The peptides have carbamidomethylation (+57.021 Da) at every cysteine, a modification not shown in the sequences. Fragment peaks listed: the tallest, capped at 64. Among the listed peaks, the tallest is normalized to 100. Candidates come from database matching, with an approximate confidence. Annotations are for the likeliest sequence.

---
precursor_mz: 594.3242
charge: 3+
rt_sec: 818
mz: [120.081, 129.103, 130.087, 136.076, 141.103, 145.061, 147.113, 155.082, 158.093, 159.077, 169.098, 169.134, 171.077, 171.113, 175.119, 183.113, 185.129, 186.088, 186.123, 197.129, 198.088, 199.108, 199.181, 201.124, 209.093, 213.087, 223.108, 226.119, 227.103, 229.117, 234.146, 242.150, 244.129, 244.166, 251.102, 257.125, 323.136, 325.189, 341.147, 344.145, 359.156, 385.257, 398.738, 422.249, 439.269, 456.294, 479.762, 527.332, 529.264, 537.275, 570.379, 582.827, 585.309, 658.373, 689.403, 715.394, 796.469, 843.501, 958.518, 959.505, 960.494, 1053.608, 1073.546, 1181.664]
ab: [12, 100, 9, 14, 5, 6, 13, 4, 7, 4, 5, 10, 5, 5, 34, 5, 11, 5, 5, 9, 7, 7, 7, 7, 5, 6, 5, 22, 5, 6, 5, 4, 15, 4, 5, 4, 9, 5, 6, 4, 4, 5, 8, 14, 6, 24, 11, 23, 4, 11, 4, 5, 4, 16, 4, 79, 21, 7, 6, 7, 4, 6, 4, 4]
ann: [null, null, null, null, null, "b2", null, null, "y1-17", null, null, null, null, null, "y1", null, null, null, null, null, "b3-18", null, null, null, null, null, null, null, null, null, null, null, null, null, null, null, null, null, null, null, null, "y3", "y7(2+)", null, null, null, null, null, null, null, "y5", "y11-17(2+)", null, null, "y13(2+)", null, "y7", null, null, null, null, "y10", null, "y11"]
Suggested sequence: GSASTPVQGSIPEGKPLR
Posterior probability: 90%
Elemental formula: C76H129N23O26 | Theoretical neutral mass: 1779.9479 Da | Precursor mass error: +1.6 ppm | Matched intensity: 16% | Cleavages seen: 8 of 17 | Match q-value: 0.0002 | Protein: Arf-GAP domain and FG repeat-containing protein 2 (AGFG2, O95081) | Order not fixed by the main ion series: G1-S2, A3-T5, P6-V7, G9-I11, P12-E13, G14-K15, P16-L17
Apparently also in the isolation window: IDDKGMAPALR, 2+, precursor 593.82. Ions: 229.117 = b2, 344.145 = b3, 456.294 = y4, 527.332 = y5, 529.264 = b5, 658.373 = y6, 715.394 = y7, 958.518 = y9, 1073.546 = y10

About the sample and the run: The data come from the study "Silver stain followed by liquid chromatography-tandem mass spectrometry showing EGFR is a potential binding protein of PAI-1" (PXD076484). Species: Homo sapiens. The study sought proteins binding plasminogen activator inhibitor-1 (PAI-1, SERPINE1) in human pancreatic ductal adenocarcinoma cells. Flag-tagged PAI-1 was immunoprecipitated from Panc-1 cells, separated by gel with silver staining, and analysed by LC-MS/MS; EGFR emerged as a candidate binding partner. Sample conditions: strain: Panc-1; material: pancreatic ductal adenocarcinoma cells; treatment: pull-down with bait Flag-PAI-1; extract: anti-Flag immunoprecipitate. Digestion enzyme: trypsin. Fragmentation by HCD; spectra measured on Q Exactive Plus.